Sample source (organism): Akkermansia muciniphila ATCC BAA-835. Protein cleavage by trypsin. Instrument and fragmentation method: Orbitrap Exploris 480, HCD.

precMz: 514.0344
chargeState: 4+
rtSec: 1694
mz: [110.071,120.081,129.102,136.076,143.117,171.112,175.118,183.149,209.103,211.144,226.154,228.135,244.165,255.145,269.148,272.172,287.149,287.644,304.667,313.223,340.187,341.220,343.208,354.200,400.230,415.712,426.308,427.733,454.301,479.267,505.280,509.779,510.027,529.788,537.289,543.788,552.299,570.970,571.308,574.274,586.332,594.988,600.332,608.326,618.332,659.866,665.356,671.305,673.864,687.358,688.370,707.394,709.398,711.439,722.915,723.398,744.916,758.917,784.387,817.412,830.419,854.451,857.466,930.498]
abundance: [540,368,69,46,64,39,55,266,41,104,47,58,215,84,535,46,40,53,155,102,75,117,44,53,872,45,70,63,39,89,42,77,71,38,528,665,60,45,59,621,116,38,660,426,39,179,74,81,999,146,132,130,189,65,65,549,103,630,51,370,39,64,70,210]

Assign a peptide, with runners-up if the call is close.
RGPVREVYEIFVAHGAPR
Match probability: 0.99

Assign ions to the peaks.
110.071: Imm-H
120.081: Imm-F
136.076: Imm-Y
143.117: int VA-CO
171.112: int VA
175.118: y1+
209.103: int AH
255.145: y2-NH3+
269.148: y5++
272.172: y2+
304.667: y6++
343.208: y3+
354.200: y7++
400.230: y4+
427.733: y8++
479.267: b8++
509.779: precursor-NH3++++
510.027: precursor-NH3++++ isotope
537.289: y5+
543.788: b9++
570.970: b15+++
571.308: b15+++ isotope
600.332: b10++
608.326: y6+
665.356: b11-NH3++
673.864: b11++
707.394: y7+
723.398: b12++
758.917: b13++